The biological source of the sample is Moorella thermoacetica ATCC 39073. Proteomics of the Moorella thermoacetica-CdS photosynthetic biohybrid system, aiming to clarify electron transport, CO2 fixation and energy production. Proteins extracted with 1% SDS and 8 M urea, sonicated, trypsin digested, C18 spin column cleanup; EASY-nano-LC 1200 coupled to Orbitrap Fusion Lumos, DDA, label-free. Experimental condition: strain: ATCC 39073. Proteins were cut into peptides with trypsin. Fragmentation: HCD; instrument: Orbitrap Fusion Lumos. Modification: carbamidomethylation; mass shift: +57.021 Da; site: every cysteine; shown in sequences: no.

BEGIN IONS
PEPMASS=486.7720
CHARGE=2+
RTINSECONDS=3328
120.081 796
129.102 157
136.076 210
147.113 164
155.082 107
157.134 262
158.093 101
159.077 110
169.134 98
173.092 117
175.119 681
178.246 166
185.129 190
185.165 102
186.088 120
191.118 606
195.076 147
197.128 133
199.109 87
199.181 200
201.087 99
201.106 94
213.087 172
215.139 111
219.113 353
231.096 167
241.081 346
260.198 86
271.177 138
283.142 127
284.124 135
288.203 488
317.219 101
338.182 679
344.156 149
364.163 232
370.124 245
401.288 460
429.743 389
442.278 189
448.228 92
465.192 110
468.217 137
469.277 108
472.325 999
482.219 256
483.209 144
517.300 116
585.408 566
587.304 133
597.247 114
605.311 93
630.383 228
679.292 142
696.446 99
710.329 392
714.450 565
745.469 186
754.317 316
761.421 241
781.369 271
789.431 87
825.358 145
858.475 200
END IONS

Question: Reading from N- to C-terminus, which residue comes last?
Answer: Residue: arginine (R).

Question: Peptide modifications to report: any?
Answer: The answer is no.

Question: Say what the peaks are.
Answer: 175.119: y1 +R | 288.203: y2 +L | 401.288: y3 +I | 472.325: y4 +A | 585.408: y5 +L | 714.450: y6 +E | 158.093: y1-NH3 | 271.177: y2-NH3 | 696.446: y6-H2O | 241.081: b2-H2O | 370.124: b3-H2O | 483.209: b4-H2O | 231.096: a2

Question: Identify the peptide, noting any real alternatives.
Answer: EEELAILR (confidence 0.99)
Probably mixed in: IPMIAEGLK, 2+, precursor 486.28. Ions: 147.113: y1 | 260.198: y2 | 317.219: y3 | 517.300: y5 | 630.383: y6 | 761.421: y7 | 858.475: y8